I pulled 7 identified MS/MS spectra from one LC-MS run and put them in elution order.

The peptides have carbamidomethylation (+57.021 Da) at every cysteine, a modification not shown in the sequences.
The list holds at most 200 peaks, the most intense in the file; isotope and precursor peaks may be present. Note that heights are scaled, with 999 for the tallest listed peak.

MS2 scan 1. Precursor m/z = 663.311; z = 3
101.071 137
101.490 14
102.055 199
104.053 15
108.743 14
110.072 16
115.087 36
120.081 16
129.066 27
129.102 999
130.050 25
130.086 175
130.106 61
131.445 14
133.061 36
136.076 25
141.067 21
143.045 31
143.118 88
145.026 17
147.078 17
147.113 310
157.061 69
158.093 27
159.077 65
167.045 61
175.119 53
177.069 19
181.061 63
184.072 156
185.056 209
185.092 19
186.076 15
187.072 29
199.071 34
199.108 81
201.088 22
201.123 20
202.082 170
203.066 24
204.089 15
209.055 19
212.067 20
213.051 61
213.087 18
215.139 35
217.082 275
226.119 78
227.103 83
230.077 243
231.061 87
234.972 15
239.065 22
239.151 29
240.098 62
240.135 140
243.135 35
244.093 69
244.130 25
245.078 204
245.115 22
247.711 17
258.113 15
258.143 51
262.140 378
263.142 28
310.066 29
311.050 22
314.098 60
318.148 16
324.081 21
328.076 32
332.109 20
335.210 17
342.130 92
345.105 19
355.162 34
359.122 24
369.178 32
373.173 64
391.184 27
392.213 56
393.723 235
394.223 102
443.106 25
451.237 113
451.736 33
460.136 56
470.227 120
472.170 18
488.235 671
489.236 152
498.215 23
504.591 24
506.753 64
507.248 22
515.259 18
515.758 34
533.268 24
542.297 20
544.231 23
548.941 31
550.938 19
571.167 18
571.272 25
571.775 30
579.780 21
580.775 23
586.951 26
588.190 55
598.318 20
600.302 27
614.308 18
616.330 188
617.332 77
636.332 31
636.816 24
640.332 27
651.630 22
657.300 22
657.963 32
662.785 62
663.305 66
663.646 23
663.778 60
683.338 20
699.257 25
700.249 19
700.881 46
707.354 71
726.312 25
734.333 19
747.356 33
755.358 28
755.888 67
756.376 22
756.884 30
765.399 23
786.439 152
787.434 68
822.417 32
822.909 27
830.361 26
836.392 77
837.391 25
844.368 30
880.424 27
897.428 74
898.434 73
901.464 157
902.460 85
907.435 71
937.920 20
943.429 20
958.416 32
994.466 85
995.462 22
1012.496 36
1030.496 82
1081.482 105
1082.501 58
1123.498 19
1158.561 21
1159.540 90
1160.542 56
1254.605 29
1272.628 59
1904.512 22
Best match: NDDDQKIEQ[+0.9840]DGIKPEDK (almost certain)
Elemental formula: C81H130N22O36; Bonds covered: 14 of 16
Assigned peaks: 129.10: y1-H2O, 488.24: y4, 262.14: y2, 147.11: y1, 217.08: Q[+0.9840]D-CO internal, 230.08: b2, 393.72: y7^2, 245.08: Q[+0.9840]D internal, 102.06: imm(E), 616.33: y5, 130.09: y1-NH3, 202.08: a2, 901.46: y8, 489.24: y4 M+1, 786.44: y7, 101.07: imm(Q), 470.23: y4-H2O, 451.24: y8^2, 394.22: y7^2 M+1, 342.13: PED internal, 1159.54: y10, 231.06: DD internal, 994.47: parent^2, 227.10: PE internal, 1030.50: y9, 199.11: PE-CO internal, 617.33: y5 M+1, 244.09: DQ internal, 755.89: y13-H2O^2, 663.31: parent^3, 506.75: y9-H2O^2, 373.17: y3-H2O, 130.11: y1-H2O M+1, 213.05: b2-NH3, 1272.63: y11, 460.14: b4, 1160.54: y10 M+1, 588.19: b5, 1012.50: y9-H2O, 243.14: IE internal, 215.14: IE-CO internal, 515.76: y9^2, 451.74: y8^2 M+1, 958.42: b8, 822.42: y14^2, 328.08: b3-NH3, 571.78: y10-NH3^2, 756.88: y13-NH3^2 M+1, 1254.61: y11-H2O, 263.14: y2 M+1, 391.18: y3, 586.95: y15^3, 244.13: y2-H2O, 571.27: y10-H2O^2, 699.26: b6-NH3, 443.11: b4-NH3, 636.82: y11^2, 359.12: DDQ internal, 203.07: DD-CO internal, 544.23: b9^2, 507.25: y9-NH3^2, 756.38: y13-NH3^2, 245.12: y2-NH3, 657.30: parent-H2O^3, 212.07: b2-H2O, 598.32: y5-H2O, 345.11: b3, 571.17: b5-NH3

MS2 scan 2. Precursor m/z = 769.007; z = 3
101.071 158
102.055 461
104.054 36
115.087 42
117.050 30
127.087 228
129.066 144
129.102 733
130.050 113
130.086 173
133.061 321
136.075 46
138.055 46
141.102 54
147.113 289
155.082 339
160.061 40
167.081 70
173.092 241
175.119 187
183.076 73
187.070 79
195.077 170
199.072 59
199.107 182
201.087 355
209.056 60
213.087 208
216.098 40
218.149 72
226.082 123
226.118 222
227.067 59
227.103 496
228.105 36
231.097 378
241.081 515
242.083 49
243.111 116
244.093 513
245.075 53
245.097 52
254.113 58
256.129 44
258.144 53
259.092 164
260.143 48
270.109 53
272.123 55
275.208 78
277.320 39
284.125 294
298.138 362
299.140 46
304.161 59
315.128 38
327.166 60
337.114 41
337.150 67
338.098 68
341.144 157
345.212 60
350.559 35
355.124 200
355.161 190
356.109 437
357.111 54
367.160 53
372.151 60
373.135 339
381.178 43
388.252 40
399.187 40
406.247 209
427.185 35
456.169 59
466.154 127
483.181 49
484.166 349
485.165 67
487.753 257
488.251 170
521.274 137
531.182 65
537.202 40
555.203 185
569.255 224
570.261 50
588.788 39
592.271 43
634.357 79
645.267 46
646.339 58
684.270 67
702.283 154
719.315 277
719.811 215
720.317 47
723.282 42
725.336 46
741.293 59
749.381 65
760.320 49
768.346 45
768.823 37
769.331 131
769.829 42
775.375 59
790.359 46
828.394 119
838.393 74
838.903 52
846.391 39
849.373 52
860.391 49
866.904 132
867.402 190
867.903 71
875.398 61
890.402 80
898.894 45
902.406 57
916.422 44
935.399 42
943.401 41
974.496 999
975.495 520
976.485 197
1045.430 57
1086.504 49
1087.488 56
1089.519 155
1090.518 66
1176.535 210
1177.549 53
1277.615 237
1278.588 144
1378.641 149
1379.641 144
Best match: EENQ[+0.9840]AGPEATTSDPQDLDMKK (highly likely); EENQAGPEATTSDPQDLDMKK selected as M+1 (less likely); EEN[+0.9840]QAGPEATTSDPQDLDMKK (less likely)
Elemental formula: C93H149N25O41S; Bonds covered: 13 of 20
Assigned peaks (best match): 974.50: y8, 129.10: y1-H2O, 975.50: y8 M+1, 241.08: b2-H2O, 102.06: a1, 356.11: b3-NH3, 231.10: a2, 298.14: PEA internal, 484.17: b4-H2O, 373.14: b3, 284.13: GPE internal, 147.11: y1, 487.75: y8^2, 569.26: PQDLD internal, 226.12: AGP internal, 406.25: y3, 355.12: b3-H2O, 867.40: y16^2 M+1, 355.16: Q[+0.9840]AGP internal, 555.20: b5-H2O, 130.09: y1-NH3, 488.25: LDMK internal, 259.09: b2, 101.07: imm(Q), 341.14: DPQ internal, 1089.52: y9, 1378.64: y12, 1379.64: y12 M+1, 521.27: y4, 866.90: y16^2, 634.36: y5, 275.21: y2, 838.39: y15^2, 867.90: y16^2 M+2, 485.17: b4-H2O M+1, 1090.52: y9 M+1, 749.38: y6, 372.15: NQ[+0.9840]AG internal, 456.17: DPQD internal, 357.11: b3-NH3 M+1, 570.26: PQDLD internal M+1, 242.08: b2-H2O M+1, 299.14: PEA internal M+1, 399.19: PEAT internal, 315.13: NQ[+0.9840]A internal, 104.05: imm(M)

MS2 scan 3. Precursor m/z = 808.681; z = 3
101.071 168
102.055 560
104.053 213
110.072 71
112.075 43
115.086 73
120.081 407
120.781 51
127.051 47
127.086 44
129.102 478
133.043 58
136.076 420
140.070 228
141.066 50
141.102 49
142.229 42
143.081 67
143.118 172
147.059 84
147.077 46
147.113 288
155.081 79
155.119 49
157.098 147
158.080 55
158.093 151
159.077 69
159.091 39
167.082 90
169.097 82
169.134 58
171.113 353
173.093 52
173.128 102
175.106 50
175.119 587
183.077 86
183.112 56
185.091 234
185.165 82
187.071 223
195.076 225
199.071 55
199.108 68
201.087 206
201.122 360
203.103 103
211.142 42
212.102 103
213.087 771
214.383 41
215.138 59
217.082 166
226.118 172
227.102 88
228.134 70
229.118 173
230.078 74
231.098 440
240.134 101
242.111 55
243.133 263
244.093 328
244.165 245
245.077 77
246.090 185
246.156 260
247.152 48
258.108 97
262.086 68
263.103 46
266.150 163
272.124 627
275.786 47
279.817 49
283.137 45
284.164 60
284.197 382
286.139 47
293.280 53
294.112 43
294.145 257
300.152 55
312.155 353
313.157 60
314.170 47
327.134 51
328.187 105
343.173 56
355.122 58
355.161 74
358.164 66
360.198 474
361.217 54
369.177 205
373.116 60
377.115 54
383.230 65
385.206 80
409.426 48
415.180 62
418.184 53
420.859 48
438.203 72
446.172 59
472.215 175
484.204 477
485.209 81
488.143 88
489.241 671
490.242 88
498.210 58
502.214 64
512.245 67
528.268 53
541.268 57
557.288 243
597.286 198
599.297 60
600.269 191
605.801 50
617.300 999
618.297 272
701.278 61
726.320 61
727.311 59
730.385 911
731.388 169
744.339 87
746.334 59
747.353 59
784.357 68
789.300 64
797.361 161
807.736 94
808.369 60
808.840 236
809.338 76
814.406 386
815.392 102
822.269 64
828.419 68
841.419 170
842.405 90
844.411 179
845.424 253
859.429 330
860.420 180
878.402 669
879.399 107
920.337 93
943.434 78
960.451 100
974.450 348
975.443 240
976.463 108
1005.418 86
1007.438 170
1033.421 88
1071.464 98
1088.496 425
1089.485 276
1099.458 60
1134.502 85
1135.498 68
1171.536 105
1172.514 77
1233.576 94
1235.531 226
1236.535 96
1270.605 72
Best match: ETVGDLEAMNEM[+15.9949]NDELQENAR (highly likely); ETVGDLEAM[+15.9949]NEMNDELQENAR (less likely)
Positional isomers that this scan does not fully resolve.
Elemental formula: C95H154N28O42S2; Bonds covered: 13 of 20
Assigned peaks (best match): 617.30: y5, 730.39: y6, 213.09: b2-H2O, 489.24: y4, 272.12: VGD internal, 175.12: y1, 102.06: a1, 129.10: VG-CO internal, 484.20: b5-H2O, 360.20: y3, 231.10: b2, 1088.50: y9, 201.12: TV internal, 312.16: b3-H2O, 974.45: y8, 859.43: y7, 244.09: NE internal, 243.13: LE internal, 246.16: y2, 1235.53: y10, 104.05: imm(M), 201.09: EA internal, 369.18: b4-H2O, 597.29: b6-H2O, 600.27: y5-NH3, 246.09: MN internal, 472.22: y4-NH3, 229.12: DL internal, 841.42: y7-H2O, 731.39: y6 M+1, 101.07: imm(Q), 217.08: DE-CO internal, 797.36: b8-H2O, 158.09: y1-NH3, 157.10: VG internal, 1171.54: y10-CH4SO, 203.10: a2, 173.13: TV-CO internal, 1071.46: y9-NH3, 258.11: QE internal, 1236.54: y10 M+1, 842.41: y7-NH3, 490.24: y4 M+1, 744.34: b7, 183.08: EA-H2O internal, 485.21: b5-H2O M+1, 385.21: VGDL internal, 245.08: DE internal, 230.08: ND internal, 262.09: M[+15.9949]N internal, 358.16: DLE internal, 502.21: b5, 415.18: GDLE internal, 313.16: b3-H2O M+1, 215.14: LE-CO internal, 446.17: EAMN internal, 183.11: TV-H2O internal, 343.17: y3-NH3, 300.15: y5-H2O^2, 377.12: M[+15.9949]ND internal, 173.09: EA-CO internal, 286.14: GDL internal, 314.17: LEA internal

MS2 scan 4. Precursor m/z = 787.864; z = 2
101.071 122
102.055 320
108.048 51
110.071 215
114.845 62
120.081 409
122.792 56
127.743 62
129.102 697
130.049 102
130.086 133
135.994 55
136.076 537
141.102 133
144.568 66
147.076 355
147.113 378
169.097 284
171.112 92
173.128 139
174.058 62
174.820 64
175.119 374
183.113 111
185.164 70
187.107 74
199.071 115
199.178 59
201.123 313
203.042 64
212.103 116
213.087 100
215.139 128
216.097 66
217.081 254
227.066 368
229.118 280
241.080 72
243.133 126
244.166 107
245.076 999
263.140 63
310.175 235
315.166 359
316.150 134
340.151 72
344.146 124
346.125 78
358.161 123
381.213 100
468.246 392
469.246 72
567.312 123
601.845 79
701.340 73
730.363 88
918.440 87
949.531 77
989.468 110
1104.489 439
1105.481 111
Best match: Q[+0.9840]DILDDSGYVSAYK (almost certain)
Elemental formula: C69H103N15O27; Bonds covered: 9 of 13
Assigned peaks: 245.08: b2, 129.10: y1-H2O, 136.08: imm(Y), 1104.49: y10, 468.25: y4, 147.11: y1, 227.07: b2-H2O, 102.06: a1, 201.12: DI-CO internal, 169.10: VS-H2O internal, 229.12: DI internal, 217.08: a2, 310.18: y2, 130.09: y1-NH3, 344.15: LDD internal, 358.16: b3, 567.31: y5, 989.47: y9, 381.21: y3, 187.11: VS internal, 469.25: y4 M+1, 340.15: b3-H2O, 263.14: YV internal

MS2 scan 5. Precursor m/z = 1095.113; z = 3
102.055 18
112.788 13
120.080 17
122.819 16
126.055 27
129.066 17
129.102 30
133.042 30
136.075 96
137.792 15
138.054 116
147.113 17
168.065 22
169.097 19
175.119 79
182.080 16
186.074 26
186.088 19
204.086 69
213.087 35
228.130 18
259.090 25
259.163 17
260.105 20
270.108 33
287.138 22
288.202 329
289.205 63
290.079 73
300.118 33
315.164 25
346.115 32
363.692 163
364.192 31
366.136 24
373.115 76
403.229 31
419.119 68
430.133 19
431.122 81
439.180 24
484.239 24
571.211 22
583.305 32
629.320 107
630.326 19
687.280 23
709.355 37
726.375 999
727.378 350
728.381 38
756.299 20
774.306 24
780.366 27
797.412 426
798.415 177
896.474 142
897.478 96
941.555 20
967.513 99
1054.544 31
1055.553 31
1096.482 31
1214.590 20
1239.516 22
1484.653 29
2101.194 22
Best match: GQCEEGLCVCEEGYQ[+0.9840]GPDCSAVAPPEDLR (highly likely); GQCEEGLCVCEEGYQGPDCSAVAPPEDLR selected as M+1 (less likely)
Either deamidation, or the instrument picked a heavier isotope.
Elemental formula: C132H203N37O53S4; Bonds covered: 13 of 28
Assigned peaks (best match): 726.38: y6, 797.41: y7, 727.38: y6 M+1, 288.20: y2, 798.42: y7 M+1, 363.69: y6^2, 896.47: y8, 629.32: y5, 967.51: y9, 897.48: y8 M+1, 136.08: imm(Y), 175.12: y1, 373.12: PDC internal, 290.08: CE internal, 419.12: CEE internal, 289.21: y2 M+1, 728.38: y6 M+2, 709.36: y6-NH3, 213.09: PD internal, 270.11: GPD internal, 346.12: b3, 364.19: y6^2 M+1, 1055.55: y10 M+1, 403.23: y3, 1054.54: y10, 133.04: imm(C(cam)), 259.09: EE internal, 315.16: y5^2, 774.31: b7, 439.18: PPED internal, 756.30: b7-H2O, 260.11: CV internal, 1214.59: y11, 186.09: b2, 630.33: y5 M+1, 169.10: AP internal, 102.06: imm(E)

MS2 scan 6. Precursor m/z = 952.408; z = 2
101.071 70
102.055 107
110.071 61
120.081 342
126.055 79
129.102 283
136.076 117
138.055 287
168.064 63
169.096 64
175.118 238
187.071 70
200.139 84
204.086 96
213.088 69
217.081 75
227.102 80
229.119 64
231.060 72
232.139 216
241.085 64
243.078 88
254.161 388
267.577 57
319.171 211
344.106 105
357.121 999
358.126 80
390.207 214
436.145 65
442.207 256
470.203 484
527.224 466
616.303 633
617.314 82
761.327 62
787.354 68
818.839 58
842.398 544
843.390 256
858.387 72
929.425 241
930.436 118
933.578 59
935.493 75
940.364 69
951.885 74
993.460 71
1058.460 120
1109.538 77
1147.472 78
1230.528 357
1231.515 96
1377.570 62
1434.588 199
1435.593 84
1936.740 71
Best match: [-17.0265]-QMNLGFGDESPEPEASGR (almost certain)
Elemental formula: C79H118N22O31S; Bonds covered: 13 of 17
Assigned peaks: 357.12: b3, 616.30: y6, 842.40: y8, 470.20: b4, 527.22: b5, 1230.53: y12, 120.08: imm(F), 442.21: a4, 929.43: y9, 175.12: y1, 232.14: y2, 390.21: y4, 319.17: y3, 1434.59: y14, 1058.46: y10, 930.44: y9 M+1, 102.06: imm(E), 243.08: b2, 1435.59: y14 M+1, 227.10: PE internal, 358.13: b3 M+1, 217.08: ES internal, 101.07: imm(Q), 1377.57: y13

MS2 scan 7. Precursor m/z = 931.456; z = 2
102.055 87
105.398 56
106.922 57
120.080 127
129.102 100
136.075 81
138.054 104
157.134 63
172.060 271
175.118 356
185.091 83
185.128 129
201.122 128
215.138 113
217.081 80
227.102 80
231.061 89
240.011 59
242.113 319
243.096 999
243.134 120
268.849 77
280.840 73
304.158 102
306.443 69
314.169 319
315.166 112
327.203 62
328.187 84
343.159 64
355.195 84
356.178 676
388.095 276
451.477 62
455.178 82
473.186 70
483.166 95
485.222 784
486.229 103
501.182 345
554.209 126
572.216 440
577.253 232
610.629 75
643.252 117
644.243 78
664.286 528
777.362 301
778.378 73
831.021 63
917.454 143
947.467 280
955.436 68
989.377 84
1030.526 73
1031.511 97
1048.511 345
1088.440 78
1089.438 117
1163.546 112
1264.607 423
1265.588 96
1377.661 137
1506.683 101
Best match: [+42.0106]-EALELTDTGLLSGSEER (almost certain)
Elemental formula: C77H128N20O33; Bonds covered: 13 of 16
Assigned peaks: 243.10: b2, 485.22: b4, 356.18: b3, 664.29: y6, 1264.61: y12, 175.12: y1, 1048.51: y10, 314.17: ALE internal, 777.36: y7, 947.47: y9, 172.06: b1, 577.25: y5, 1377.66: y13, 185.13: AL internal, 201.12: LS internal, 243.13: LE internal, 215.14: LT internal, 1163.55: y11, 486.23: b4 M+1, 304.16: y2, 1031.51: y10-NH3, 102.06: imm(E), 328.19: a3, 217.08: TD internal, 1030.53: y10-H2O, 157.13: AL-CO internal

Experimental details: The specimen is from Homo sapiens. Recorded for this sample: run type: fraction series; material: post-mortem brain tissue; clinical group: dementia; fraction: ERLIC fraction 18. Protein cleavage by trypsin. The method of fragmentation was HCD.